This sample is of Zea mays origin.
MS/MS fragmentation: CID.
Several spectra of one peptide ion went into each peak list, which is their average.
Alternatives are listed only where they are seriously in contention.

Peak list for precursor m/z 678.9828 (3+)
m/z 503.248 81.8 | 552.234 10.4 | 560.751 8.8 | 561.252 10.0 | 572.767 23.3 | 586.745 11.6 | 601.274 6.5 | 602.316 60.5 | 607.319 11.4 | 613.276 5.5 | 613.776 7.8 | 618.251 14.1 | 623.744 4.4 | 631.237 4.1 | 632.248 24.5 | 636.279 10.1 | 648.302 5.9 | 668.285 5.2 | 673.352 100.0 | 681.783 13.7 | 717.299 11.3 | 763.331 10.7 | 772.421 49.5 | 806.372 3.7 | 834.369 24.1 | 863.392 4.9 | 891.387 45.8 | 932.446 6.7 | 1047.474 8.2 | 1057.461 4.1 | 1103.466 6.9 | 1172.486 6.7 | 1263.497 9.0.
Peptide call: LFHYSDAGPN(deam)C(cam)VAVGSSPR (confidence 99%)
Backbone bonds with an ion: 10 of 18
Identified fragments:
  503.248 y5
  552.234 b10++
  572.767 y11++
  601.274 y12++
  602.316 y6
  623.744 b11-NH3++
  632.248 b11++
  648.302 b5
  673.352 y7
  681.783 b12++
  717.299 b13++
  763.331 b6
  772.421 y8
  806.372 a7
  834.369 b7
  863.392 a8
  891.387 b8
  932.446 y9
  1047.474 y10
  1103.466 b10
  1263.497 b11